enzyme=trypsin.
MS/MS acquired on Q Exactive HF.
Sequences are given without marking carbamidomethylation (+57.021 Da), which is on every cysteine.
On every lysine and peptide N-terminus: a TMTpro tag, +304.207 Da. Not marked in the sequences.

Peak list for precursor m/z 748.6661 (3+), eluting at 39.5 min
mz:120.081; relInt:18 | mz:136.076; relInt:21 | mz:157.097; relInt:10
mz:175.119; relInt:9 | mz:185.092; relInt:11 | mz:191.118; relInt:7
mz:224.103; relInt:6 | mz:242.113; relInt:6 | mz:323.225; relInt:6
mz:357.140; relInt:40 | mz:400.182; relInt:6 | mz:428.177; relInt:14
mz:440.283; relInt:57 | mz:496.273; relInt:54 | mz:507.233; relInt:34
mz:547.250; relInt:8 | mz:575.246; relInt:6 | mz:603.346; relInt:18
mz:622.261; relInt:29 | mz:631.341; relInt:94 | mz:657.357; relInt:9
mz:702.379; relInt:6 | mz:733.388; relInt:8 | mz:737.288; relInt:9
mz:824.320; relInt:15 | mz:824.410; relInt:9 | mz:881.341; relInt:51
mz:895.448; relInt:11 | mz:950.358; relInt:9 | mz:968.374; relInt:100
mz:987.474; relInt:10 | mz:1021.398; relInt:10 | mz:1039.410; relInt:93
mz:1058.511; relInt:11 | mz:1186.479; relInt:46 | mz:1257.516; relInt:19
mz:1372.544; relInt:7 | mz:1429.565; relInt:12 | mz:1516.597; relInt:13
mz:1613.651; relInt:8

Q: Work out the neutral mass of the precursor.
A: 2242.976 Da, which is the difference m/z − 1.00728 multiplied by 3.

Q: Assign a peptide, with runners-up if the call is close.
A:
#1 YYPSGDAFASGSDDATCR (confidence 0.99)

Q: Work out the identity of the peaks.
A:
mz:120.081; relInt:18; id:Imm-F | mz:136.076; relInt:21; id:Imm-Y | mz:157.097; relInt:10; id:internal PS-CO
mz:175.119; relInt:9; id:y1+ | mz:185.092; relInt:11; id:internal PS | mz:191.118; relInt:7; id:unassigned
mz:224.103; relInt:6; id:internal PSG-H2O | mz:242.113; relInt:6; id:internal PSG | mz:323.225; relInt:6; id:unassigned
mz:357.140; relInt:40; id:internal PSGD | mz:400.182; relInt:6; id:unassigned | mz:428.177; relInt:14; id:internal PSGDA
mz:440.283; relInt:57; id:a1+ | mz:496.273; relInt:54; id:unassigned | mz:507.233; relInt:34; id:y4+
mz:547.250; relInt:8; id:unassigned | mz:575.246; relInt:6; id:internal PSGDAF | mz:603.346; relInt:18; id:a2+
mz:622.261; relInt:29; id:y5+ | mz:631.341; relInt:94; id:b2+ | mz:657.357; relInt:9; id:unassigned
mz:702.379; relInt:6; id:unassigned | mz:733.388; relInt:8; id:unassigned | mz:737.288; relInt:9; id:y6+
mz:824.320; relInt:15; id:y7+ | mz:824.410; relInt:9; id:unassigned | mz:881.341; relInt:51; id:y8+
mz:895.448; relInt:11; id:unassigned | mz:950.358; relInt:9; id:y9-H2O+ | mz:968.374; relInt:100; id:y9+
mz:987.474; relInt:10; id:b6+ | mz:1021.398; relInt:10; id:y10-H2O+ | mz:1039.410; relInt:93; id:y10+
mz:1058.511; relInt:11; id:b7+ | mz:1186.479; relInt:46; id:y11+ | mz:1257.516; relInt:19; id:y12+
mz:1372.544; relInt:7; id:y13+ | mz:1429.565; relInt:12; id:y14+ | mz:1516.597; relInt:13; id:y15+
mz:1613.651; relInt:8; id:y16+

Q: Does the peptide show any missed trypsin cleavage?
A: It has none.

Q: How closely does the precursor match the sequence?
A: Computed m/z 748.6660, giving +0.1 ppm error.

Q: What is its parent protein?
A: Guanine nucleotide-binding protein subunit beta-5 (Gnb5, P62882), residues 247 to 264.

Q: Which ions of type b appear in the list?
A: b2, b6 and b7.